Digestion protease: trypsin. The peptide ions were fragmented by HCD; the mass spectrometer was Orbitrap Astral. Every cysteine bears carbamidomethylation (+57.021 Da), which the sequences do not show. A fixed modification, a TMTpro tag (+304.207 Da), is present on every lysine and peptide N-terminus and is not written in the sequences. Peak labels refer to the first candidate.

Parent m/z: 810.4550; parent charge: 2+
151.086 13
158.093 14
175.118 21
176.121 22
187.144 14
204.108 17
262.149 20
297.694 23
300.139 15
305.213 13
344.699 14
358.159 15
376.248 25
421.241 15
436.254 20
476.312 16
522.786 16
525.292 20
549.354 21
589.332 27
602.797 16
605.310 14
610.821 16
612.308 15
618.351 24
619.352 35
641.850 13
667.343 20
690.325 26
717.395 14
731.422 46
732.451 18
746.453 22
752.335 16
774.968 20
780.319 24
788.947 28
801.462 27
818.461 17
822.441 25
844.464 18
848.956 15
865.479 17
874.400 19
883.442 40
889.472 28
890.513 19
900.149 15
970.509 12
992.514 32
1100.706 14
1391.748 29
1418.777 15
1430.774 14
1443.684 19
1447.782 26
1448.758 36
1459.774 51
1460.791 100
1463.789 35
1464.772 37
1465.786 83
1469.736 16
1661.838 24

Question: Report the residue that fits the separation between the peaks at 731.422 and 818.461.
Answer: The step is 87.039; serine (S) has residue mass 87.032 and matches it.

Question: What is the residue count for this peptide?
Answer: It contains 13 residues.

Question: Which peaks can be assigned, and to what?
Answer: 175.118: y1 +R, 262.149: y2 +S, 889.472: y9, 376.248: b1 +A, 618.351: b3 +QN, 731.422: b4 +L, 818.461: b5 +S, 158.093: y1-NH3, 476.312: a2, 305.213: tag ion

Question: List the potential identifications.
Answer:
* AQNLSAPITSASR - very high, 99%

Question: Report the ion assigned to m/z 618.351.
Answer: m/z 618.351 is assigned as b3, that is, the first 3 residues (AQN), charge 1+.

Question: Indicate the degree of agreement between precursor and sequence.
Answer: Referenced to the computed m/z of 810.4554, the error is -0.5 ppm.

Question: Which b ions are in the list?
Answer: b1, b3, b4 and b5.